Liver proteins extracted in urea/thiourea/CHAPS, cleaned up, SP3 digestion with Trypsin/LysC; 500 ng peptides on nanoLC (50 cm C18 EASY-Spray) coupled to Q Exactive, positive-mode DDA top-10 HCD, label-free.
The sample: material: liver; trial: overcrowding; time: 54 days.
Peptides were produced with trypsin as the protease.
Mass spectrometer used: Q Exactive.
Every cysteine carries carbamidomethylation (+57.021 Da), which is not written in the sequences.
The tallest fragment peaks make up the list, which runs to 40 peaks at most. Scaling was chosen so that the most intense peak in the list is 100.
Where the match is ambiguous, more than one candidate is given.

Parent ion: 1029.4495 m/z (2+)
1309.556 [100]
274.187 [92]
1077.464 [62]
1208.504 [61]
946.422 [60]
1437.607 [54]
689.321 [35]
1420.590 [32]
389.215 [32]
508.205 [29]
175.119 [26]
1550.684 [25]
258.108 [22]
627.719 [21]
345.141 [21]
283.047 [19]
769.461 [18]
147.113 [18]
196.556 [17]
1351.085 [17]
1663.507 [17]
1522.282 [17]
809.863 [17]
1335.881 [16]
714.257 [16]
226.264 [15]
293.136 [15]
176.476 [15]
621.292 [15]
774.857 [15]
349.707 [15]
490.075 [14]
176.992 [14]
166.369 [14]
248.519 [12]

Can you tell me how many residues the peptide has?
Peptide length = 17 residues.

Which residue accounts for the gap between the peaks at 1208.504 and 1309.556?
The observed gap, 101.052, agrees with the residue mass of threonine (T), 101.048.

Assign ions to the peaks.
175.119 -> y1 +R | 274.187 -> y2 +V | 389.215 -> y3 +D | 689.321 -> y6 +NAD | 946.422 -> y8 +EQ | 1077.464 -> y9 +M | 1208.504 -> y10 +M | 1309.556 -> y11 +T | 1437.607 -> y12 +Q | 1550.684 -> y13 +L | 508.205 -> b4 | 621.292 -> b5 +L | 1420.590 -> y12-NH3 | 258.108 -> internal-QE | 345.141 -> internal-SQE

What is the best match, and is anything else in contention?
YSQELQTMMEQNADDVR
P(correct): 99%

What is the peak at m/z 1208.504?
m/z 1208.504 is due to y10, that is, the last 10 residues (MMEQNADDVR), charge 1+.

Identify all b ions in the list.
b4 and b5.